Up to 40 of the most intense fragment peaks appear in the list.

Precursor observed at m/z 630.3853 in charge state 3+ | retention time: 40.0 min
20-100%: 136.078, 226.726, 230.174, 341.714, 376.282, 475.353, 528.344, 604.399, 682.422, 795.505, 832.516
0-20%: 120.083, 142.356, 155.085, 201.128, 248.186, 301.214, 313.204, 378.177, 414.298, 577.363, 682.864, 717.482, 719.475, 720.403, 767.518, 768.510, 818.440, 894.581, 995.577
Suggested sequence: [TMT6plex]-ALNPGLVYDIEVK[TMT6plex]
Confidence in the match: 0.99
Intensity explained: 74%; Bond coverage: 11 of 12; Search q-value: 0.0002; Order taken from the database: P4-G5
Peak identities: immonium Y = 136.078, internal-PG = 155.085, tag ion = 230.174, b1 = 301.214, y1 = 376.282, internal-VYD = 378.177, b2 = 414.298, y2 = 475.353, b3 = 528.344, y3 = 604.399, b5 = 682.422, y4 = 717.482, a6 = 767.518, a6 13C = 768.510, b6 = 795.505, y5 = 832.516, b7 = 894.581, y6 = 995.577

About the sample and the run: Sample from Arabidopsis thaliana. The sample: material: whole seedlings. Proteolysis: trypsin. For these measurements the instrument was Q Exactive and fragmentation was done by HCD.